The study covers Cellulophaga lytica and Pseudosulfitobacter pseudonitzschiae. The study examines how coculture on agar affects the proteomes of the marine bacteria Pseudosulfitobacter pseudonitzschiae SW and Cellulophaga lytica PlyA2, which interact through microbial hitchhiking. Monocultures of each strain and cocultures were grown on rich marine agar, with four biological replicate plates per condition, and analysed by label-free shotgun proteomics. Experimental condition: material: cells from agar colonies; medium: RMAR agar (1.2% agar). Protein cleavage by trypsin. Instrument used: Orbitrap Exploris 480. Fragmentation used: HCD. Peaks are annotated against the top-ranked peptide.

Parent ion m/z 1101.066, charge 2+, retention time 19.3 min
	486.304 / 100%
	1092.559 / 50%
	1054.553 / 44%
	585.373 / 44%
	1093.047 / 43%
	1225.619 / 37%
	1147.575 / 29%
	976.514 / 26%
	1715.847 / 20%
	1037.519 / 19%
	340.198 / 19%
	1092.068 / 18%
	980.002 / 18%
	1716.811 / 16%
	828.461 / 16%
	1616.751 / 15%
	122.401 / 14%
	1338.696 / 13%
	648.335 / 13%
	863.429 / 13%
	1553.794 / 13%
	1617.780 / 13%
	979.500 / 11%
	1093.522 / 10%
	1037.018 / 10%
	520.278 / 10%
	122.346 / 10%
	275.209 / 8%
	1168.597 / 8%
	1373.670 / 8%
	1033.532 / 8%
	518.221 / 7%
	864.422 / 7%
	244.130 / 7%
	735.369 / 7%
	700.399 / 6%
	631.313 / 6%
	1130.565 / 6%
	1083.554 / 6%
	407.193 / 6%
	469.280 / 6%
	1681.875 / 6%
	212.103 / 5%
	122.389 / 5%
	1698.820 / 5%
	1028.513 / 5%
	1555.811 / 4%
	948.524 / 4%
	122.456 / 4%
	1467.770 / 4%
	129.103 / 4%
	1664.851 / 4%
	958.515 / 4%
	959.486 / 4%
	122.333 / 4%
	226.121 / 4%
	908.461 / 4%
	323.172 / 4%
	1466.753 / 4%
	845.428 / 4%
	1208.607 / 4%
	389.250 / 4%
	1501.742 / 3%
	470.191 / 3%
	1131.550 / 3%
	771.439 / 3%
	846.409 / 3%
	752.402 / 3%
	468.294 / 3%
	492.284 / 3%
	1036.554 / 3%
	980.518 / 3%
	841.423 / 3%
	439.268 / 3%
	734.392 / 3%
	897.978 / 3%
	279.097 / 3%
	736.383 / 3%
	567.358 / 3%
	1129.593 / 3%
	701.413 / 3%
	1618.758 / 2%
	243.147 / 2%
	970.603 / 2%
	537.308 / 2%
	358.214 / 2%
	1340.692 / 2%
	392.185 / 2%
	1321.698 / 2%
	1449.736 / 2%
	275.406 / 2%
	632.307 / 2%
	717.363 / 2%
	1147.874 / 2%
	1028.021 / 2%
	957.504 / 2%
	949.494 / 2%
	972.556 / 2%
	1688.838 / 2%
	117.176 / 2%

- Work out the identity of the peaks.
  129.103 y(1)-H2O | 212.103 int(NP) | 226.121 b(2)-H2O | 243.147 int(NK) | 244.130 b(2) | 275.209 y(2) | 279.097 int(DY) | 340.198 int(PNK) | 389.250 y(3) | 392.185 int(DYL) | 407.193 b(3) | 439.268 int(VPNK) | 468.294 y(4)-H2O | 469.280 y(4)-NH3 | 470.191 int(PEGAD) | 486.304 y(4) | 492.284 a(4) | 520.278 b(4) | 585.373 y(5) | 631.313 b(5)-NH3 | 648.335 b(5) | 700.399 y(6) | 717.363 b(6)-H2O | 735.369 b(6) | 771.439 y(7) | 828.461 y(8) | 841.423 y(16)^2 | 845.428 b(7)-H2O | 846.409 b(7)-NH3 | 863.429 b(7) | 897.978 y(17)^2 | 957.504 y(9) | 959.486 b(8)-NH3 | 976.514 b(8) | 979.500 y(18)^2 | 980.002 y(18)^2 13C | 1028.021 b(19)^2 | 1028.513 y(19)-NH3^2 | 1033.532 b(9) | 1036.554 y(10)-H2O | 1037.018 y(19)^2 | 1037.519 y(10)-NH3 | 1054.553 y(10) | 1092.068 parent-H2O^2 | 1092.559 parent-NH3^2 | 1147.575 b(10) | 1168.597 y(11) | 1208.607 y(12)-NH3 | 1225.619 y(12) | 1338.696 y(13) | 1373.670 b(12) | 1449.736 y(14)-NH3 | 1466.753 y(14) | 1501.742 b(14) | 1553.794 y(15) | 1616.751 b(15) | 1681.875 y(16) | 1698.820 b(16)-NH3 | 1715.847 b(16)

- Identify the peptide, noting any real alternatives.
  KDYLQSQIGNPEGADVPNKK
Assignment confidence: 99%
Could also be: none

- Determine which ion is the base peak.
  You are looking at y(4) at m/z 486.304, which corresponds to the last 4 residues (PNKK), charge 1+.

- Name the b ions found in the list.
  b2, b3, b4, b5, b6, b7, b8, b9, b10, b12, b14, b15, b16 and b19.

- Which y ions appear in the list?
  y2, y3, y4, y5, y6, y7, y8, y9, y10, y11, y12, y13, y14, y15, y16, y17, y18 and y19.

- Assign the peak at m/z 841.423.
  At m/z 841.423: y(16)^2, corresponding to the last 16 residues (QSQIGNPEGADVPNKK), charge 2+.